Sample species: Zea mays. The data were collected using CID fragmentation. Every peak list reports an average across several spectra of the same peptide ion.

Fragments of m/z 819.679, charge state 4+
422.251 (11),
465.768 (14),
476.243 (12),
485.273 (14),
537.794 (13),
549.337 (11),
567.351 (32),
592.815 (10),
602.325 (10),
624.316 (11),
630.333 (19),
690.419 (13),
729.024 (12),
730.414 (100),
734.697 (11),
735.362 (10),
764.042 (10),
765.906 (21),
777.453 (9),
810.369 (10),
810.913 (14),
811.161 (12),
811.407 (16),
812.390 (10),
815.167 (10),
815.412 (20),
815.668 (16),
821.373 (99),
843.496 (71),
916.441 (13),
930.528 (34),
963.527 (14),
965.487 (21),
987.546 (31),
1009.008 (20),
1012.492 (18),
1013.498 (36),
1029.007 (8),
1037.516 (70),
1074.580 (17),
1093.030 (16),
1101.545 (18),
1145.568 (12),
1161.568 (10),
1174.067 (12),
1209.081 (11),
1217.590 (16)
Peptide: LRPVTYLSGSQGSGNDIPHGYIWSPHLVPK, probability 90%
Modified residues: none
Formula: C150H227N41O42
Theoretical neutral mass: 3274.6887 Da
Order not fixed by the main ion series: L1-T5, G14-I17, P18-I22, P25-K30
Marked peaks:
mz,ion
422.251,b7 2+
465.768,b8 2+
485.273,b9-H2O 2+
537.794,b10 2+
549.337,b5-H2O
567.351,b5
592.815,b11-H2O 2+
630.333,b12 2+
690.419,y6
730.414,b6
734.697,y20 3+
765.906,y13 2+
777.453,y7
815.167,precursor-H2O 4+
815.412,precursor-NH3 4+
815.668,precursor-NH3 4+ isotope
843.496,b7
930.528,b8
963.527,y8
965.487,y17 2+
987.546,b9
1009.008,y18 2+
1029.007,y19-NH3 2+
1037.516,y19 2+
1074.580,b10
1093.030,y20-NH3 2+
1101.545,y20 2+